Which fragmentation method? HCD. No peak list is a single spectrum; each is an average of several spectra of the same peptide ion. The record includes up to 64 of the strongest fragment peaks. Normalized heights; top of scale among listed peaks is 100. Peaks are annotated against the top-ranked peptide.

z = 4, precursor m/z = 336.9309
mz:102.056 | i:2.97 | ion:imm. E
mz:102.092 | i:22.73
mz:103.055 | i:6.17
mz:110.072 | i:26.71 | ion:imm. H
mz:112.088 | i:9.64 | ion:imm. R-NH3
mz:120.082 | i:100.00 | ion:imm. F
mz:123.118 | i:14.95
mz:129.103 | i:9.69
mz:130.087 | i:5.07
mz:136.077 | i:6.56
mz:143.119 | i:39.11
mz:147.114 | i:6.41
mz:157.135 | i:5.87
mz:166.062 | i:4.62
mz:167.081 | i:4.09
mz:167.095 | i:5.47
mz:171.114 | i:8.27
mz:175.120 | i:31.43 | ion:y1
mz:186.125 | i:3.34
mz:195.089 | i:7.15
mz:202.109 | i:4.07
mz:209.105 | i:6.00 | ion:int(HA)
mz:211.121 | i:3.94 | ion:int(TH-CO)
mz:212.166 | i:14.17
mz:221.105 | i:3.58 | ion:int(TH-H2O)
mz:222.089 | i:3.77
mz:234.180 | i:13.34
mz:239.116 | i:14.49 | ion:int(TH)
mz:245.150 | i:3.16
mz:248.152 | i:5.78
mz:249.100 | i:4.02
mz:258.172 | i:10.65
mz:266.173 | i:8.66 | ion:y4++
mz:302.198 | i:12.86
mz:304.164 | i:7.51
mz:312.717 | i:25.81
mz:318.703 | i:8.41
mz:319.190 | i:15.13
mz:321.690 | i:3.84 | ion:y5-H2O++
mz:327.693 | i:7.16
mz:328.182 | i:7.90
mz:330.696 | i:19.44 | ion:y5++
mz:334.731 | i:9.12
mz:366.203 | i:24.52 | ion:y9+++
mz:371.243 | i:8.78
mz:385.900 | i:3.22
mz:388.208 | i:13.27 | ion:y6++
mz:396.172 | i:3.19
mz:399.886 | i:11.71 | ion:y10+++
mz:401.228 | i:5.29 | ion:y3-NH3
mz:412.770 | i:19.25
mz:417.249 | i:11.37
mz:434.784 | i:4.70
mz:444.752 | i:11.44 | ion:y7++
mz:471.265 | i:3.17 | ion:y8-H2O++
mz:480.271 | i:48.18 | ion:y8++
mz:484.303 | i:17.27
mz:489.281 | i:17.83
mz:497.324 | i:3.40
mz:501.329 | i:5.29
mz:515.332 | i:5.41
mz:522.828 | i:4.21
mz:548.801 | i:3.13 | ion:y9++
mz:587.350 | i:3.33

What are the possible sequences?
FTHALDELSRR
Confidence: very strong, 99%

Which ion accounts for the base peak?
m/z 120.082 is assigned as imm. F, that is, the immonium ion of phenylalanine.